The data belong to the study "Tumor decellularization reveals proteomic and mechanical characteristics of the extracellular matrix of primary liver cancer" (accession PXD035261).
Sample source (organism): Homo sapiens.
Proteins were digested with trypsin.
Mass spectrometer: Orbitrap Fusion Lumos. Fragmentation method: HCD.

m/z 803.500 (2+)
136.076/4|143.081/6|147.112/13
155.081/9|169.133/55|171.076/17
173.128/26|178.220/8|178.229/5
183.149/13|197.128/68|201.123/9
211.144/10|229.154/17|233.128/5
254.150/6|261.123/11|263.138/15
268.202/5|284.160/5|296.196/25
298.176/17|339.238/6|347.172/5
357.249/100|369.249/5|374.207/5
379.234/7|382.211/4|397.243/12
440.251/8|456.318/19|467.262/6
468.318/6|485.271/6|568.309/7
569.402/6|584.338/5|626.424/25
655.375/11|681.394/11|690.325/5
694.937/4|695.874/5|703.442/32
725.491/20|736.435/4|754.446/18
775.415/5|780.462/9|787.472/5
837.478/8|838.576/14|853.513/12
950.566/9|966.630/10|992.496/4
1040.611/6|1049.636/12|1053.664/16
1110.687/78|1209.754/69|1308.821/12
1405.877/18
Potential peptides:
1. SLPVVGSQLVGLVPLK (0.99)
Modifications: none
Theoretical neutral mass: 1604.9865 Da
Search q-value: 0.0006
Neutral mass: 1604.985 Da
Residues whose order the peaks leave open: S1-L2, P14-L15
Explained peaks:
| m/z | ion |
|---|---|
| 147.112 | y(1) |
| 169.133 | int PV-28 |
| 173.128 | a(2) |
| 183.149 | int LP-28 |
| 197.128 | int PV |
| 201.123 | b(2) |
| 211.144 | int LP |
| 296.196 | int PVV |
| 298.176 | b(3) |
| 339.238 | y(3)-18 |
| 357.249 | y(3) |
| 369.249 | a(4) |
| 379.234 | b(4)-18 |
| 397.243 | b(4) |
| 440.251 | int PVVGS |
| 456.318 | y(4) |
| 568.309 | int PVVGSQ |
| 569.402 | y(5) |
| 626.424 | y(6) |
| 703.442 | y(14)^2 |
| 725.491 | y(7) |
| 838.576 | y(8) |
| 966.630 | y(9) |
| 1053.664 | y(10) |
| 1110.687 | y(11) |
| 1209.754 | y(12) |
| 1308.821 | y(13) |
| 1405.877 | y(14) |